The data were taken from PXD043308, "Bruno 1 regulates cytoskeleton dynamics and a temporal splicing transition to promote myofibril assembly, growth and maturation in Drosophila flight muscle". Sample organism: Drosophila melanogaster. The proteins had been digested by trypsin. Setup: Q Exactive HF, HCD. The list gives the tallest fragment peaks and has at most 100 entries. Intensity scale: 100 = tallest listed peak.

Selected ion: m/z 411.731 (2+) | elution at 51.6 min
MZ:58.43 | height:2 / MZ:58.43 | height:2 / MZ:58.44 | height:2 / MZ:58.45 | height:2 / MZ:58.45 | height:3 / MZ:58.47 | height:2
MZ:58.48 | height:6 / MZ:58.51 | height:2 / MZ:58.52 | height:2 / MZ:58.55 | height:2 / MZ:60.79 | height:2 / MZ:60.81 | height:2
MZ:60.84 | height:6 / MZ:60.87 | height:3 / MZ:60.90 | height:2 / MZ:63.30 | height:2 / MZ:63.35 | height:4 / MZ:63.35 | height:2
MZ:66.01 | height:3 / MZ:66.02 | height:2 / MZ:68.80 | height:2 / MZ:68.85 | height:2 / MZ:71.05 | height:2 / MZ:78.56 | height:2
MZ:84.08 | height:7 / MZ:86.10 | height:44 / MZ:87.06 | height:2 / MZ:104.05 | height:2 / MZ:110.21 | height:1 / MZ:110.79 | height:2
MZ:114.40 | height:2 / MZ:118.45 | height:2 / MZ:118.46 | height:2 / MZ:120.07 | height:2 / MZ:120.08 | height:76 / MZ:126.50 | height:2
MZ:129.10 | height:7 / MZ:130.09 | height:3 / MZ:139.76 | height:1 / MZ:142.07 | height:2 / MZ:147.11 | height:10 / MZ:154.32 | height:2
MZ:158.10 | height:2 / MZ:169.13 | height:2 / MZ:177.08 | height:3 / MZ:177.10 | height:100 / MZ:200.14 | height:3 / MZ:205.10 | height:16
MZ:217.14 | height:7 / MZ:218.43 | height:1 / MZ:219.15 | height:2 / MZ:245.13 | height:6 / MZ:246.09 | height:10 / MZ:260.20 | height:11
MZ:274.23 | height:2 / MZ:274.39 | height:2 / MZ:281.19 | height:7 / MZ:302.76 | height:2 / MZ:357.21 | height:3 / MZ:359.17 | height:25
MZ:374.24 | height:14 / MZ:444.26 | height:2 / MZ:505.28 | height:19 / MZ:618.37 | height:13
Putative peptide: GFLMNLK (99%)
Modifications: none
Elemental formula: C38H63N9O9S
Share of listed intensity explained: 78%
Protein: Junctophilin (jp, Q966S5)
Location: 260-266
Taxon: Drosophila melanogaster
Precursor neutral mass: 821.447 Da
Peak identities:
m/z 147.11: y(1)
m/z 260.20: y(2)
m/z 374.24: y(3)
m/z 505.28: y(4)
m/z 618.37: y(5)
m/z 205.10: b(2)
m/z 129.10: y(1)-H2O
m/z 130.09: y(1)-NH3
m/z 357.21: y(3)-NH3
m/z 177.10: a(2)
m/z 217.14: internal-LM-CO
m/z 245.13: internal-LM
m/z 246.09: internal-MN
m/z 359.17: internal-LMN
m/z 84.08: immonium K-NH3
m/z 86.10: immonium L/I
m/z 87.06: immonium N
m/z 104.05: immonium M
m/z 120.08: immonium F